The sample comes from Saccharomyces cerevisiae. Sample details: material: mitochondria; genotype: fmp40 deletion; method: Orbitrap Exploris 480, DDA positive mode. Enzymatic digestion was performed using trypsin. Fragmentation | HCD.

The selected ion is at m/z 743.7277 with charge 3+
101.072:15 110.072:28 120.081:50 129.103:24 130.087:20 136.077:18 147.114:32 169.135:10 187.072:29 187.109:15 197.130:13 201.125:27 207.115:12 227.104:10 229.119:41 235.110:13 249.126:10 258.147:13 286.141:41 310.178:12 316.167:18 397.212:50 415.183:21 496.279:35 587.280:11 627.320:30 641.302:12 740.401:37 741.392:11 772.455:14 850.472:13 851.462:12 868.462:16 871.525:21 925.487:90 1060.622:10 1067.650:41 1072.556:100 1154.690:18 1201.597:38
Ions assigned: y1 147.11; y8 850.47; y10 1060.62; y16++ 851.46; b6 641.30; b17++ 868.46; y1-H2O 129.10; y1-NH3 130.09; a2 235.11; imm. Q 101.07; imm. H 110.07; imm. F 120.08
Likeliest peptide: FDHGAIVAQTEPLAIATM(ox)LSK
Posterior probability: 0.90
Close rivals: -
Mass error: +4.6 ppm
Intensity explained: 24%
Backbone bonds with an ion: 6 of 20
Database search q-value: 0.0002
Protein match: Methionyl-tRNA formyltransferase, mitochondrial (FMT1, P32785)
Protein positions: 193-213
Neutral mass: 2228.161 Da
Order not shown by the fragments: F1-A5, V7-E11, P12-L13, A14-T17, M18-S20
Apparently also in the isolation window: ADVEFGQLMVSYK (2+, m/z 743.87): b2 187.07; b3 286.14; y2 310.18; y3 397.21; b4 415.18; y4 496.28; y5 627.32; y6 740.40; y8 925.49; y9 1072.56; y10 1201.60